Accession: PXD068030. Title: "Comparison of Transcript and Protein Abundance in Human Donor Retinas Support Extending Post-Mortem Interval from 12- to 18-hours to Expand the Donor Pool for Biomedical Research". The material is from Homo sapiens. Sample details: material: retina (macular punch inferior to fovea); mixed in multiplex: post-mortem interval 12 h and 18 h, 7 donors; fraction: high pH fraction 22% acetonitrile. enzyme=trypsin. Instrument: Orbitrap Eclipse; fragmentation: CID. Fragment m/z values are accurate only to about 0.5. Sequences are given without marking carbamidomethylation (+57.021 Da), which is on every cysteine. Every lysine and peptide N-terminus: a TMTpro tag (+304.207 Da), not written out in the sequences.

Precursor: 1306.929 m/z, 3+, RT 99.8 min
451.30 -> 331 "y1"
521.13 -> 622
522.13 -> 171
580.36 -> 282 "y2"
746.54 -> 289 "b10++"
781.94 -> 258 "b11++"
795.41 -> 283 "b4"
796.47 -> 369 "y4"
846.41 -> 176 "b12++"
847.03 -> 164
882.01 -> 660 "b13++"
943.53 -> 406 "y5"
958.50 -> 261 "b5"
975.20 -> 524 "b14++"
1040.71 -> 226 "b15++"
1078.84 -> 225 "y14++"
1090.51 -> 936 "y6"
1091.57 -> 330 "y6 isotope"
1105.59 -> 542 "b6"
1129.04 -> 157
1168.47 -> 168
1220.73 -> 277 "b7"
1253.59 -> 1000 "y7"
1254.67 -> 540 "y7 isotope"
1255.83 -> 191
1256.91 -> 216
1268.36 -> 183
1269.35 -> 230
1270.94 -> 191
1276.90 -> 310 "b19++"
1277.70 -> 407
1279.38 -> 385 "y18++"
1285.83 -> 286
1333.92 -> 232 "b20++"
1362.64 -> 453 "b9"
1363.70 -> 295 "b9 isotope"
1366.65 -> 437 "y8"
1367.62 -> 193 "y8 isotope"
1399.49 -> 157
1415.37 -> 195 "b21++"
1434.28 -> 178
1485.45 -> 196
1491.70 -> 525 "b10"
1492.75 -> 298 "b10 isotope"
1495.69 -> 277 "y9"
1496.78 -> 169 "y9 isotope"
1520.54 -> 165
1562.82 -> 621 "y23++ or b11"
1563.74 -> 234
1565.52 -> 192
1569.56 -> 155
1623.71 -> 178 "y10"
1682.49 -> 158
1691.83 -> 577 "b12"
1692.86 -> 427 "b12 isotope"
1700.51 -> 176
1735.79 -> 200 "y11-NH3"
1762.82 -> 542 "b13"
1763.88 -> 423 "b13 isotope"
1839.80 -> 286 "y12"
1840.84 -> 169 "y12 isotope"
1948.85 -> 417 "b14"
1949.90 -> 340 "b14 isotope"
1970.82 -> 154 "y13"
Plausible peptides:
1. AQQYYFDAAEAEAWMSEQELYM[Oxidation]M[Oxidation]SEEK (99%)
Modifications: oxidation on M22 and oxidation on M23; Calculated monoisotopic mass: 3917.7607 Da; Matched intensity: 78%; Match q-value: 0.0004; Protein's organism: Homo sapiens; Order taken from the database: A1-Y4, S16-E17, S24-E25